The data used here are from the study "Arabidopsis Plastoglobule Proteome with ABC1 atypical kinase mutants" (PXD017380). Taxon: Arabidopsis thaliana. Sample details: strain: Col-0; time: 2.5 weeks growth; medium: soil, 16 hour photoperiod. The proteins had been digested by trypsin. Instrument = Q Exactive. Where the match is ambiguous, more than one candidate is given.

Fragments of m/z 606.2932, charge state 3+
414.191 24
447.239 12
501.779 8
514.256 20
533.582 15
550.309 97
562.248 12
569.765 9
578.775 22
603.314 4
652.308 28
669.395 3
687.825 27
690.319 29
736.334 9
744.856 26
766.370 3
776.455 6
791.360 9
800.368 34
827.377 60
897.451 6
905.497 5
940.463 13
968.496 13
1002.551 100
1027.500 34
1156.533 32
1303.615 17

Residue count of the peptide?
It has 16 residues.

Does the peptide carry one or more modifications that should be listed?
None to report.

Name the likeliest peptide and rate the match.
SLQNAFESIHQDNSAR - 0.99

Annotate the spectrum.
447.24 y(4) | 562.25 y(5) | 690.32 y(6) | 827.38 y(7) | 414.19 y(7)++ | 940.46 y(8) | 1027.50 y(9) | 1156.53 y(10) | 578.78 y(10)++ | 1303.62 y(11) | 652.31 y(11)++ | 687.83 y(12)++ | 744.86 y(13)++ | 514.26 b(5) | 569.77 y(10)-H2O++ | 736.33 y(13)-NH3++ | 800.37 y(14)-NH3++

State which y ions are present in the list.
y4, y5, y6, y7, y8, y9, y10, y11, y12 and y13.

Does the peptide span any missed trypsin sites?
Missed cleavages: none.

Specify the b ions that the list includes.
b5.